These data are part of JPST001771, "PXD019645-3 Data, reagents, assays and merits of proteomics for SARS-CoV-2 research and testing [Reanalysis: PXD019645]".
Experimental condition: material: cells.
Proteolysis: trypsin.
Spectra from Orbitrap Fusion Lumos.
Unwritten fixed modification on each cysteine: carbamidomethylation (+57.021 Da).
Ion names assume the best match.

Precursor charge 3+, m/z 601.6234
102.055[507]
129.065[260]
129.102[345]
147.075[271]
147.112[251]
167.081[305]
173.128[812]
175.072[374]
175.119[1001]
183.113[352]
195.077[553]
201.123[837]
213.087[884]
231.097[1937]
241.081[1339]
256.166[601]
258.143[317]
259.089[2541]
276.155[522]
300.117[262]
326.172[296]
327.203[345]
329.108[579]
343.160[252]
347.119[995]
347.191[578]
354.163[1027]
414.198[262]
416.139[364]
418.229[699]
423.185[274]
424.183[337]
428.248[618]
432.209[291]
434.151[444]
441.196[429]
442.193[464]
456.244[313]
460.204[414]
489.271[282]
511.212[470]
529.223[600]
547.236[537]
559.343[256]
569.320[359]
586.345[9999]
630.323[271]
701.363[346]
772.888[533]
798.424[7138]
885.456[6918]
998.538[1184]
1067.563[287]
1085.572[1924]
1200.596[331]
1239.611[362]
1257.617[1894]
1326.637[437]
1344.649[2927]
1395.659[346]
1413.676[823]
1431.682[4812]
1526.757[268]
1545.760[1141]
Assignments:
175.119 → y1 +R
586.345 → y4 +PWK
798.424 → y6 +PD
885.456 → y7 +S
998.538 → y8 +L
1085.572 → y9 +S
1200.596 → y10 +D
1257.617 → y11 +G
1344.649 → y12 +S
1431.682 → y13 +S
772.888 → y14^2 +L
259.089 → b2 +EE
569.320 → y4-NH3
1067.563 → y9-H2O
1239.611 → y11-H2O
1326.637 → y12-H2O
1413.676 → y13-H2O
1526.757 → y14-H2O
241.081 → b2-H2O
354.163 → b3-H2O
441.196 → b4-H2O
102.055 → a1
231.097 → a2
147.075 → internal SS-CO
173.128 → internal LS-CO
175.072 → internal SS
183.113 → internal LS-H2O
201.123 → internal LS
213.087 → internal PD
300.117 → internal SPD
347.119 → internal SSGD
Potential peptides:
- EELSSGDSLSPDPWKR 0.99
Monoisotopic mass: 1801.8483 Da
Bond coverage: 11 of 15
Observed mass: 1801.848 Da